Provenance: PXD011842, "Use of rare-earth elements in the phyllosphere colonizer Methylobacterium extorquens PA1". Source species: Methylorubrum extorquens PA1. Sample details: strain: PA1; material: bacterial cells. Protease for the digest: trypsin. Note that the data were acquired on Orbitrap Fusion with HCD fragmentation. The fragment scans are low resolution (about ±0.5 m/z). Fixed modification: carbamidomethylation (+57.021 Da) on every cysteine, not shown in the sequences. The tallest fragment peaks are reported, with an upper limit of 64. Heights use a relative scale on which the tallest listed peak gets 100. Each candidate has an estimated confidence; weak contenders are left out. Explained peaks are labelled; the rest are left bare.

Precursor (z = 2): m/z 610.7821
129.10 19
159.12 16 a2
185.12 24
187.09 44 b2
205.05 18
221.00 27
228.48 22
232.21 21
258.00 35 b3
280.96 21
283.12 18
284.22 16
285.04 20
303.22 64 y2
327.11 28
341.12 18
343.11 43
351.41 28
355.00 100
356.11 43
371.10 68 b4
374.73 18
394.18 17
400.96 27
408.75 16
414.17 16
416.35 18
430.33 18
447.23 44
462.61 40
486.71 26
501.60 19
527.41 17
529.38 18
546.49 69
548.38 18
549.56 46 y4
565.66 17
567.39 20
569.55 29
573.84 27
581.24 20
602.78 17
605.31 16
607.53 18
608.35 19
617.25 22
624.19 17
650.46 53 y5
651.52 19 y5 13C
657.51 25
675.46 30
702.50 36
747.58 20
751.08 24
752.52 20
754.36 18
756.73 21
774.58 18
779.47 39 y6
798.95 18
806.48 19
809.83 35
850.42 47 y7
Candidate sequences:
- ADALAETMDQR - confident
Elemental formula: C48H81N15O20S
Calculated mass: 1219.5503 Da
Explained intensity: 24%
Backbone bonds with an ion: 7 of 10
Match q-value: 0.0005